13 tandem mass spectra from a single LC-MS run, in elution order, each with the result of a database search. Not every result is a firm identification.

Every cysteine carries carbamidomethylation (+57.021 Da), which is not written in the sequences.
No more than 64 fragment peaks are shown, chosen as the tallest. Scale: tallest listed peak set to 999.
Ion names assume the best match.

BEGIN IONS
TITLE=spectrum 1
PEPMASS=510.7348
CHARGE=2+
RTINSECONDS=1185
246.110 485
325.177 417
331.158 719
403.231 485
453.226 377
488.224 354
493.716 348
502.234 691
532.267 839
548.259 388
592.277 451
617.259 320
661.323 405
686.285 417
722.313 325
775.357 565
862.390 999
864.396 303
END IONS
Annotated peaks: 862.390 y(7) | 532.267 y(4) | 331.158 y(5)++ | 775.357 y(6) | 246.110 b(3) | 403.231 y(3) | 661.323 y(5)
Candidates, best first:
1. SASNEEVER: 99%

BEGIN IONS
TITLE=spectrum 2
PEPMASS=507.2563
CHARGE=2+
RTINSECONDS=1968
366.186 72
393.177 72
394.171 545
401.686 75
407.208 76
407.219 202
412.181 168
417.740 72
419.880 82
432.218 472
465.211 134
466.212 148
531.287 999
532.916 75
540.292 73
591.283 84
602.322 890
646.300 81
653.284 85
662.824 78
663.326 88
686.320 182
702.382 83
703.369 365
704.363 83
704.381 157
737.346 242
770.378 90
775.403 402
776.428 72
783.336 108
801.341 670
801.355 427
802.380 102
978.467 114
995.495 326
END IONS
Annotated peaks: 531.287 y(5) | 602.322 y(6) | 394.171 b(4)-H2O | 432.218 y(4) | 703.369 y(7) | 412.181 b(4) | 465.211 b(5)-H2O
Candidates, best first:
1. (pyro)-QAQTAVEGAR: 90%

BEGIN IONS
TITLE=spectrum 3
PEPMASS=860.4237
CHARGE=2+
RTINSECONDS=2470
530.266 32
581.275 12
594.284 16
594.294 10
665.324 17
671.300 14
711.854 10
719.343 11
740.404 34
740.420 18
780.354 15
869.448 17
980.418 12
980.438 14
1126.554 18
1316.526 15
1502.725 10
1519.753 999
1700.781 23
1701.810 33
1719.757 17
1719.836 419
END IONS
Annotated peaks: 1519.753 y(15) | 1719.836 prec | 740.404 y(7) | 530.266 y(5) | 1126.554 y(11) | 869.448 y(8) | 665.324 b(7) | 594.284 b(6) | 780.354 b(8) | 980.438 b(10) | 711.854 y(14)++ | 1502.725 y(15)-NH3
Candidates, best first:
1. AEPPAQADAEPLPSGNR: 99%

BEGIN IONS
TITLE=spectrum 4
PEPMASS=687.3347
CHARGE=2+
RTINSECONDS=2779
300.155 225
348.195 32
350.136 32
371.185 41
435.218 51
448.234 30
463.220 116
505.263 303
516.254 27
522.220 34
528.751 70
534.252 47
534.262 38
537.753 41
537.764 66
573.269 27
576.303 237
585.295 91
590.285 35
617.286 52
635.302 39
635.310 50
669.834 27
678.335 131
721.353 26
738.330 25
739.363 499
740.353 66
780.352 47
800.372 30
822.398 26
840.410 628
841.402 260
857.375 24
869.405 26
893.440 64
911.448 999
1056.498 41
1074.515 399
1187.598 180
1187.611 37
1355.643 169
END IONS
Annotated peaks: 911.448 y(9) | 840.410 y(8) | 739.363 y(7) | 1074.515 y(10) | 505.263 y(5) | 576.303 y(6) | 300.155 b(3) | 1187.598 y(11) | 678.335 prec-H2O++ | 463.220 b(4) | 585.295 y(11)-H2O++ | 528.751 y(10)-H2O++ | 893.440 y(9)-H2O | 617.286 b(6)-H2O | 534.252 b(5) | 780.352 b(7)-H2O | 537.753 y(10)++ | 1056.498 y(10)-H2O | 635.302 b(6) | 348.195 LYA internal | 448.234 y(4) | 516.254 b(5)-H2O | 869.405 b(8) | 822.398 y(8)-H2O | 721.353 y(7)-H2O
Candidates, best first:
1. GELYATYAGETAK: 99%

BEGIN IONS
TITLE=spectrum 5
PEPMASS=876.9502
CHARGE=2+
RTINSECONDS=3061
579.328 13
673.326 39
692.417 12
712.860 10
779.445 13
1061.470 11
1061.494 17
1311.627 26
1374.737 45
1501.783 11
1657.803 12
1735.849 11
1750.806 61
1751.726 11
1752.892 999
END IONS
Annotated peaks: 1752.892 prec | 673.326 y(6) | 1311.627 y(12) | 1061.494 y(10) | 779.445 b(7) | 579.328 b(5) | 692.417 b(6) | 712.860 y(13)++
Candidates, best first:
1. ISQIHLSVSDPQDGTR: 90%

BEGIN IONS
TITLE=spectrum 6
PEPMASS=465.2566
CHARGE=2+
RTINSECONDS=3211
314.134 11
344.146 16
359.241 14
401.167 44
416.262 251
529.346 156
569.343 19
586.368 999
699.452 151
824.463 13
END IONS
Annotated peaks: 586.368 y(6) | 416.262 y(4) | 529.346 y(5) | 699.452 y(7) | 401.167 b(4) | 569.343 y(6)-NH3 | 344.146 b(3) | 359.241 y(3)
Candidates, best first:
1. DDIGLGIAR: 99%

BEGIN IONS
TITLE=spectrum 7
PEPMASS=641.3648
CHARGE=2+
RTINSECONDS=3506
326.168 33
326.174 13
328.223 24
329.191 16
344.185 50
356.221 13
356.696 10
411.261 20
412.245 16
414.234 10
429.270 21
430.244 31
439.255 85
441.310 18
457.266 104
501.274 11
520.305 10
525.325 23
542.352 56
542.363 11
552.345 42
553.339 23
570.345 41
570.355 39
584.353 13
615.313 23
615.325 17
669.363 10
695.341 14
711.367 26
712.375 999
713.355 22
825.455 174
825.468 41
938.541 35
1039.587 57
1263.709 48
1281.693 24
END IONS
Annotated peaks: 712.375 y(7) | 825.455 y(8) | 457.266 b(4) | 439.255 b(4)-H2O | 1039.587 y(10) | 542.352 a(5) | 344.185 b(3) | 552.345 b(5)-H2O | 570.345 b(5) | 938.541 y(9) | 326.168 b(3)-H2O | 430.244 y(4) | 328.223 TLL internal | 429.270 a(4) | 615.325 y(6) | 329.191 y(3) | 695.341 y(7)-NH3 | 501.274 y(5) | 520.305 y(10)++ | 356.696 y(7)++
Candidates, best first:
1. LETLLPNATPGR: 99%

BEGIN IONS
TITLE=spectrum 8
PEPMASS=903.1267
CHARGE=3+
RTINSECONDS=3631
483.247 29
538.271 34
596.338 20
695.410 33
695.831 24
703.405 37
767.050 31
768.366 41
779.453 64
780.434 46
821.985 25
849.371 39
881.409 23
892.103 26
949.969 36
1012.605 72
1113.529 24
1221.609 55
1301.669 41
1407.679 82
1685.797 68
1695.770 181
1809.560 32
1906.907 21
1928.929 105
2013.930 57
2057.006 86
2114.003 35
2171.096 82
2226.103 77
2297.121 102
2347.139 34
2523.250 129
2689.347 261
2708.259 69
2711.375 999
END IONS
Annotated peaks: 1695.770 b(15) | 2523.250 y(22) | 1928.929 y(17) | 2057.006 y(18) | 1407.679 b(13) | 1012.605 y(9) | 779.453 b(7) | 1221.609 b(11) | 768.366 b(14)++ | 703.405 y(6) | 538.271 b(5) | 2347.139 b(21) | 695.831 b(13)-NH3++
Candidates, best first:
1. LASEHLKPGCQGEQCPLVNIDTLK: 90%

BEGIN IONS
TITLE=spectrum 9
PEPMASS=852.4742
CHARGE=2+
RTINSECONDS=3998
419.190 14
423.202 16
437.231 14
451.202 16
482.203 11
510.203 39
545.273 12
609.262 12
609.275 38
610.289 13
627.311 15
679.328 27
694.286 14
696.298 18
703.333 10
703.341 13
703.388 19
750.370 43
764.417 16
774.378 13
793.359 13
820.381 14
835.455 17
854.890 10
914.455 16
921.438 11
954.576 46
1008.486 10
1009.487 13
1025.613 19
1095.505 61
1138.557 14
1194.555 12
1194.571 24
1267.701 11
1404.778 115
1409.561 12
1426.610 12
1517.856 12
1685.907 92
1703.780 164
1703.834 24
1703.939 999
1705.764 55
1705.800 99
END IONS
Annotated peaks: 1703.939 prec | 1404.778 y(13) | 954.576 y(9) | 750.370 b(6) | 679.328 b(5) | 1025.613 y(10) | 437.231 b(3) | 1517.856 y(14)
Candidates, best first:
1. WLHNQAPGITGLIQR: 90%

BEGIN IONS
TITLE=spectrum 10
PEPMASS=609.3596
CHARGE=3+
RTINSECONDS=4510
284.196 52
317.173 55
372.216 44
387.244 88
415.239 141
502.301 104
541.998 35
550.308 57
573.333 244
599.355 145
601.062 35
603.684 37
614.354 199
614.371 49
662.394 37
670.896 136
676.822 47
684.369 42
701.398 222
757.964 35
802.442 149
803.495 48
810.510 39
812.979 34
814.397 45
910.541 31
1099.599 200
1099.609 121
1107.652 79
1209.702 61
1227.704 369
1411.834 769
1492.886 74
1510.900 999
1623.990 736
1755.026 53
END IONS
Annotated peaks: 1510.900 y(14) | 1411.834 y(13) | 1623.990 y(15) | 1227.704 y(11) | 573.333 y(5) | 701.398 y(6) | 614.354 y(11)++ | 802.442 y(7) | 599.355 b(6) | 415.239 b(4) | 670.896 y(12)++ | 1099.609 y(10) | 502.301 y(4) | 387.244 a(4) | 1107.652 b(11)-H2O | 1492.886 y(14)-H2O | 1209.702 y(11)-H2O | 550.308 y(10)++ | 1755.026 y(16) | 284.196 LVA internal | 803.495 y(15)-H2O++ | 684.369 y(6)-NH3 | 603.684 prec-NH3+++ | 662.394 y(12)-NH3++ | 541.998 y(15)+++
Candidates, best first:
1. AMLVALKPSLTQADVLR: 99%

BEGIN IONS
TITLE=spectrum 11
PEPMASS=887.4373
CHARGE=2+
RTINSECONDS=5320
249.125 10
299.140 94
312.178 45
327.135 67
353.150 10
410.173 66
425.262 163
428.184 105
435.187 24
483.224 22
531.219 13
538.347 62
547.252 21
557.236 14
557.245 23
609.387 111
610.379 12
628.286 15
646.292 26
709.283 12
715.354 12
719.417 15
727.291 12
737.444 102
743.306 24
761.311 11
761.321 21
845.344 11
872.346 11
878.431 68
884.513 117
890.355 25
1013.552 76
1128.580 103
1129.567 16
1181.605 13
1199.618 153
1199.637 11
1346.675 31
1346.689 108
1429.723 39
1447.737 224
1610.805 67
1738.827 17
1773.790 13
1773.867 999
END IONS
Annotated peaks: 1773.867 prec | 1447.737 y(12) | 425.262 y(3) | 1199.618 y(10) | 884.513 y(7) | 609.387 y(5) | 1346.689 y(11) | 428.184 b(3) | 1128.580 y(9) | 737.444 y(6) | 299.140 a(2) | 1013.552 y(8) | 878.431 prec-H2O++ | 1610.805 y(13) | 327.135 b(2) | 410.173 b(3)-H2O | 538.347 y(4) | 312.178 y(2) | 1429.723 y(12)-H2O | 646.292 b(5) | 890.355 b(7) | 435.187 TFAD internal | 743.306 b(6)-H2O | 483.224 YTFA internal | 628.286 b(5)-H2O | 557.236 b(4)-H2O | 1181.605 y(10)-H2O | 761.311 b(6) | 872.346 b(7)-H2O | 249.125 TF internal
Candidates, best first:
1. YYTFADEFQAILHR: 99%

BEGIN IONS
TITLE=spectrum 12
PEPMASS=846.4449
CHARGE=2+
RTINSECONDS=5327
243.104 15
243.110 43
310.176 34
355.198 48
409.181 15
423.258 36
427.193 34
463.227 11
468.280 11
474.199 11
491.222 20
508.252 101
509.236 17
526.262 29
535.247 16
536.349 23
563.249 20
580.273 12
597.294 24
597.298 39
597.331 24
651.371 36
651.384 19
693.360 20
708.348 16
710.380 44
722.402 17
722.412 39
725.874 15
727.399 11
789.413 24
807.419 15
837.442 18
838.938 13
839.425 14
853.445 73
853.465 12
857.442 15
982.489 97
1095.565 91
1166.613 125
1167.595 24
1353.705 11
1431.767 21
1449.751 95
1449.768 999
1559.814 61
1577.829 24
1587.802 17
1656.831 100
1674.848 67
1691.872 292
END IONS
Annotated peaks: 1449.768 y(13) | 1691.872 prec | 1166.613 y(10) | 508.252 b(5)-H2O | 982.489 y(8) | 1095.565 y(9) | 853.445 y(7) | 1559.814 y(14)-H2O | 355.198 PSVA internal | 710.380 b(7) | 243.110 b(2) | 597.298 b(6) | 722.412 y(6) | 423.258 y(3) | 651.371 y(5) | 427.193 b(4) | 310.176 y(2) | 526.262 b(5) | 1577.829 y(14) | 789.413 y(14)++ | 536.349 y(4) | 1431.767 y(13)-H2O | 693.360 b(7)-NH3 | 837.442 prec-H2O++ | 509.236 b(5)-NH3 | 409.181 b(4)-H2O | 839.425 b(8) | 580.273 b(6)-NH3 | 468.280 PSVAL internal
Candidates, best first:
1. NQPSVALEMADLLYK: 99%

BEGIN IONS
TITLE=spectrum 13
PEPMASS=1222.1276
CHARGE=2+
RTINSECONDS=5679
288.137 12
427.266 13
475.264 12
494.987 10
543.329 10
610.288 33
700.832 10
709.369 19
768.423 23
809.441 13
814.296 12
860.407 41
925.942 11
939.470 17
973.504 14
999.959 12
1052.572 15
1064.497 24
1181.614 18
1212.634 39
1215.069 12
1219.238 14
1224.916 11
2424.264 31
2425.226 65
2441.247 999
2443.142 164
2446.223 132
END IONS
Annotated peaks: 860.407 y(8) | 1064.497 y(10) | 768.423 b(8) | 1181.614 b(12) | 1052.572 b(11)
Candidates, best first:
1. NLGGIALENGLEVVGFGAEEEGLR: 60%

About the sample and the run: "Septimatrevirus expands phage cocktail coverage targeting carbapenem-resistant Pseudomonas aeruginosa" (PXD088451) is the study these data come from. Digestion: trypsin. What were the spectra measured on? timsTOF HT.